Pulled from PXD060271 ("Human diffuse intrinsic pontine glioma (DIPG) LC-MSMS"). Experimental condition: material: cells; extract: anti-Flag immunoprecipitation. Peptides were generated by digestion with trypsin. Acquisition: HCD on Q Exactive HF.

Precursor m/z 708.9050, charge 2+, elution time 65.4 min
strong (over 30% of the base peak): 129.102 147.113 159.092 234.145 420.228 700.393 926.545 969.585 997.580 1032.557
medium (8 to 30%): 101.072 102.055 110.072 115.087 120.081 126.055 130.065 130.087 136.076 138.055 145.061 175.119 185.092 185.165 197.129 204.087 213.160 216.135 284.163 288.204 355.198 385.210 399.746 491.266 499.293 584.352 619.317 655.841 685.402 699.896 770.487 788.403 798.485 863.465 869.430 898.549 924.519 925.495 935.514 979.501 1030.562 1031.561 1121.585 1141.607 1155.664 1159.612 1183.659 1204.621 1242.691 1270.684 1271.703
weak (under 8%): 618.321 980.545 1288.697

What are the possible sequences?
1) RVTLNTLQAWSK, 99%

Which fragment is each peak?
101.072  immonium Q
129.102  y(1)-H2O
130.087  y(1)-NH3
147.113  y(1)
159.092  immonium W
216.135  y(2)-H2O
234.145  y(2)
399.746  b(7)++
420.228  y(3)
491.266  y(4)
499.293  b(9)++
584.352  b(5)
619.317  y(5)
685.402  b(6)
699.896  parent-H2O++
700.393  parent-NH3++
770.487  a(7)
798.485  b(7)
898.549  a(8)
926.545  b(8)
969.585  a(9)
980.545  b(9)-NH3
997.580  b(9)
1155.664  a(10)
1183.659  b(10)
1242.691  y(11)-H2O
1270.684  b(11)

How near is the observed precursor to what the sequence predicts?
theoretical_mz=708.9015; error=+4.9 ppm.

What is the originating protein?
Chromatin assembly factor 1 subunit B (CHAF1B, Q13112), residues 483 to 494.

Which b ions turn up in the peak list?
b5, b6, b7, b8, b9, b10 and b11.

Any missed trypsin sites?
1, C-terminal to R1.